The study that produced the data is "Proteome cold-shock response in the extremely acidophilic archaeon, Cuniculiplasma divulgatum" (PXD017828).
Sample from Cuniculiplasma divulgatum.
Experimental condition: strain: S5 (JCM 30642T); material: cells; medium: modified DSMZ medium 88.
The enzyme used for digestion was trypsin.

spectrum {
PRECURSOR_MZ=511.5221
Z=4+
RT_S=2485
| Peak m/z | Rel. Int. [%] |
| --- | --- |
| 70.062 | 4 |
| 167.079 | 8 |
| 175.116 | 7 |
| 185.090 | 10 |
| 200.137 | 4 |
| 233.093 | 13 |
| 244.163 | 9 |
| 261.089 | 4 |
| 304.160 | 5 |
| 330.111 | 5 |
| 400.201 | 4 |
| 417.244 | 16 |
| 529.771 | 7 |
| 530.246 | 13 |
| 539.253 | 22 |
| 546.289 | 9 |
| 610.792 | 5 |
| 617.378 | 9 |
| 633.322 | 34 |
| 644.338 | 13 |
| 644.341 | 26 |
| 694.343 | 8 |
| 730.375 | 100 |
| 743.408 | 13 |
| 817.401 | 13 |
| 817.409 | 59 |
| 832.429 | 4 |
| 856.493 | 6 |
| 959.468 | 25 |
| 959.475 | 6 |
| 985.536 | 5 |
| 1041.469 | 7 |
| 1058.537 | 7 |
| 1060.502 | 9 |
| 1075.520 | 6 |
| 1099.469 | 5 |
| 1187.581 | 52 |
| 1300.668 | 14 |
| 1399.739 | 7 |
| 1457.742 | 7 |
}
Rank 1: ILHHNTDQVELVGGQSAPK
Probability: 90%
Alternative assignments: nothing close
PTMs: none
Elemental formula: C88H143N27O29
Calculated monoisotopic mass: 2042.0545 Da
Explained intensity: 27%
Backbone bonds with an ion: 6 of 18
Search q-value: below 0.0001
Protein: S-adenosylmethionine synthetase (CPM_0006, A0A1N5RYP3)
Protein positions: 57-75
Organism: Cuniculiplasma divulgatum
Annotated peaks:
- y2, 244.163
- b9²⁺, 529.771
- y7, 644.338
- y8, 743.408
- y9, 856.493
- b8, 959.468
- y10, 985.536
- b9, 1058.537
- b10, 1187.581
- b11, 1300.668
- b12, 1399.739